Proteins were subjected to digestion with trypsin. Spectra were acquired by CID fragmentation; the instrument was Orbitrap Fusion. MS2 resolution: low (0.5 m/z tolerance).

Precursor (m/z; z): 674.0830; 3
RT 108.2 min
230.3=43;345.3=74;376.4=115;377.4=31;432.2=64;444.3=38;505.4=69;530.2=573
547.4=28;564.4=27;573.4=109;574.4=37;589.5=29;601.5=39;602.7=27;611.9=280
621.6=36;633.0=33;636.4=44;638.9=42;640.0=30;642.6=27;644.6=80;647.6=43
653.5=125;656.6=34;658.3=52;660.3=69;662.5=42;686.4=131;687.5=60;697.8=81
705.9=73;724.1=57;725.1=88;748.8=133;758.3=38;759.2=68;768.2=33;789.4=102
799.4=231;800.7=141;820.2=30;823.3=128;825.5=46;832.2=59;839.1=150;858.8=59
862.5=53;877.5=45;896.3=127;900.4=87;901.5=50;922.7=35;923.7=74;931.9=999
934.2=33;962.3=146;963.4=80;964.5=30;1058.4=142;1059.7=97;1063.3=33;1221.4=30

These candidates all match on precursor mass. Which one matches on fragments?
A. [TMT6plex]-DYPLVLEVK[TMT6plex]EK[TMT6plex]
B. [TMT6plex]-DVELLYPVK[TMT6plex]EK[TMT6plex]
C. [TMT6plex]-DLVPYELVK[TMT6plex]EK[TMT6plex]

The answer is B. Match counts for b and y ions: 9 for A, 17 for B and 9 for C.

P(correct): 99%
Ion assignments: 376.4: y_1 | 505.4: y_2 | 862.5: y_3 | 789.4: y_9(2+) | 345.3: b_1 | 444.3: b_2 | 573.4: b_3 | 686.4: b_4 | 799.4: b_5 | 823.3: b_10(2+) | 530.2: y_5(2+) or b_7(2+) | 377.4: y_1 13C | 574.4: b_3 13C | 687.5: b_4 13C